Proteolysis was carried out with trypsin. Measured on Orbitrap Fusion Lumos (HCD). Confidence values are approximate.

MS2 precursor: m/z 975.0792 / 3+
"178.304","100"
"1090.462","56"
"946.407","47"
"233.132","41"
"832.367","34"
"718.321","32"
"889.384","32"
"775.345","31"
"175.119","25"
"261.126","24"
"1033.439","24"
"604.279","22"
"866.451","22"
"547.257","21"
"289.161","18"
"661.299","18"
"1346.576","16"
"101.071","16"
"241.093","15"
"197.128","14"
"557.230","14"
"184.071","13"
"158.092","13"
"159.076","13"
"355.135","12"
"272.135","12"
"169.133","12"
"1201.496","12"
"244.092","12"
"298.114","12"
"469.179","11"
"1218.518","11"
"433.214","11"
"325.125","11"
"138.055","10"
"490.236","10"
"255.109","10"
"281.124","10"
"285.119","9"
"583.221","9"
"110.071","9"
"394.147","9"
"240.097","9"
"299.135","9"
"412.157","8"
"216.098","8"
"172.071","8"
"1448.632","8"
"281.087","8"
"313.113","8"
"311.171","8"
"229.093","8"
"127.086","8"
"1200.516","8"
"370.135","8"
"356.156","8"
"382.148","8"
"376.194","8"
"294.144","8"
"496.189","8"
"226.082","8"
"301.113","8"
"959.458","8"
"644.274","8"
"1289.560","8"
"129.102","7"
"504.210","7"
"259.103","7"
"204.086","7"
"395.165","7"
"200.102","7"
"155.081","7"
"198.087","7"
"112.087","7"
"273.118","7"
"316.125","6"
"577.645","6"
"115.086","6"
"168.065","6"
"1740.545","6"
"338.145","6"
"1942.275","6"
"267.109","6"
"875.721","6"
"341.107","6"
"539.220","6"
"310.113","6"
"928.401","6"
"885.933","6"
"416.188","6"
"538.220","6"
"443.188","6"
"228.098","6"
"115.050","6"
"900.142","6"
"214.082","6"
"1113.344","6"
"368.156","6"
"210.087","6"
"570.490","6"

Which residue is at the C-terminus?
It is arginine (R).

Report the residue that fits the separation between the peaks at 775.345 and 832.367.
gap=57.022; residue=glycine (G); residue mass=57.021

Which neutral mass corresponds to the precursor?
2922.216 Da. Working: subtract the proton mass 1.00728 from the m/z, then multiply by 3.

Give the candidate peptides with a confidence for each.
M[+15.9949]LNEGGPGSGSGNTGGSTGAQGSGGGGGGGGGGSGGR (confidence 0.99)

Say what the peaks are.
y16 (1090.462), y14 (946.407), a2 (233.132), y12 (832.367), y10 (718.321), y13 (889.384), y11 (775.345), y1 (175.119), b2 (261.126), y15 (1033.439), y8 (604.279), y7 (547.257), y3 (289.161), y9 (661.299), y19 (1346.576), immonium Q (101.071), internal SGN-H2O (241.093), b2-CH4SO (197.128), y1-NH3 (158.092), internal TG (159.076), y3-NH3 (272.135), y17-NH3 (1201.496), internal NE (244.092), y17 (1218.518), y5 (433.214), y6 (490.236), internal GNT-H2O (255.109), internal GPGS (299.135), internal NT (216.098), internal GN (172.071), b3-CH4SO (311.171), internal GGGG (229.093), internal GP-CO (127.086), y17-H2O (1200.516), y4 (376.194), internal NE-H2O (226.082), internal NEG (301.113), y9-NH3 (644.274), y18 (1289.560), b4 (504.210), internal SGN (259.103), internal AQ (200.102), internal GP (155.081), internal NT-H2O (198.087), immonium R-NH3 (112.087), internal GNT (273.118), internal GSGN (316.125), y14-H2O (928.401), y5-NH3 (416.188), internal PGSGSG (443.188), internal GG (115.050)

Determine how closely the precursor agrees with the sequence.
The calculated m/z is 975.0787, so the error is +0.5 ppm.